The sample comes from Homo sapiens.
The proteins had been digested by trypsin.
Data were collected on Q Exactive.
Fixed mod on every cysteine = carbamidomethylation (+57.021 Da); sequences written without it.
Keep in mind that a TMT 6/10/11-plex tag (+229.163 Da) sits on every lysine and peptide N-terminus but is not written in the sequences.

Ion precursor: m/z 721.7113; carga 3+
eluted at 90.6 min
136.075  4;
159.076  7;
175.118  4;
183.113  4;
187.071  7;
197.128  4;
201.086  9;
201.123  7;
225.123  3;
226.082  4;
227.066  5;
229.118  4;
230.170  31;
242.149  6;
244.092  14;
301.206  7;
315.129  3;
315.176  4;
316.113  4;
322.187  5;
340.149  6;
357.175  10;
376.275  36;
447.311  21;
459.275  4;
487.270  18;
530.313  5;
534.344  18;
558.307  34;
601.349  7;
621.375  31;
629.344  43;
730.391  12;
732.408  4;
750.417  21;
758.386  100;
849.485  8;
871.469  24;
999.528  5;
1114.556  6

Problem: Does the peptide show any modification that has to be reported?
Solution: Modifications to report: none.

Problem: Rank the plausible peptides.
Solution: AGEAAELQDAEVESSAK, very strong, 99%

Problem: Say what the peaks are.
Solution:
int(SA)	159.076
int(GE)	187.071
int(EA)	201.086
int(EV-CO)	201.123
int(EV)	229.118
intact tag	230.170
int(LQ)	242.149
int(QD)	244.092
b1+	301.206
int(QDA)	315.129
int(DAE)	316.113
int(LQD)	357.175
y1+	376.275
y2+	447.311
a3+	459.275
b3+	487.270
a4+	530.313
y3+	534.344
b4+	558.307
a5+	601.349
y4+	621.375
b5+	629.344
a6+	730.391
y5-H2O+	732.408
y5+	750.417
b6+	758.386
y6+	849.485
b7+	871.469
b8+	999.528
b9+	1114.556